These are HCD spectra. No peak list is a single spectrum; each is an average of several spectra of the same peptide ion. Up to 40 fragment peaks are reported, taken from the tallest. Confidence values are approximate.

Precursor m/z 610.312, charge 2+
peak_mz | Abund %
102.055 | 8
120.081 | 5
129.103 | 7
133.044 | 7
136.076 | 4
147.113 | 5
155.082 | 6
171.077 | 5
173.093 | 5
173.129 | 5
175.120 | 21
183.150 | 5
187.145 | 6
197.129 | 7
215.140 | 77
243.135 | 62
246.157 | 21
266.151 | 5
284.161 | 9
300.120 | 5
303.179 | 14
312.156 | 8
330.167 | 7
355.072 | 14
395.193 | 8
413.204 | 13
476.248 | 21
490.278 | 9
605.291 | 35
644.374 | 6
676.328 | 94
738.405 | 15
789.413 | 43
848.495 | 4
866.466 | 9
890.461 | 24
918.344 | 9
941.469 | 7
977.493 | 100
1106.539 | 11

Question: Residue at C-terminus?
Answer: Arginine, written R.

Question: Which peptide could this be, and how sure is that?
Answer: LESTLAETEAR
Match probability: 0.99

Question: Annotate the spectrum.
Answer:
ion	m/z
immonium E	102.055
y1	175.120
a2	215.140
b2	243.135
y2	246.157
b3-H2O	312.156
b3	330.167
b4-H2O	413.204
y4	476.248
y5	605.291
y6	676.328
y7	789.413
y8	890.461
y9	977.493
y10	1106.539

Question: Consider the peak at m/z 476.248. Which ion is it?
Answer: m/z 476.248 represents y4, namely the last 4 residues (TEAR), charge 1+.

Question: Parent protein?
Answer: Keratin, type I cuticular Ha5 (KRT35, Q92764), residues 337 to 347 (not unique: other genes encoding it, 1).

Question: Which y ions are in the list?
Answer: y1, y2, y4, y5, y6, y7, y8, y9 and y10.

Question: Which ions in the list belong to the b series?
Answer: b2 and b3.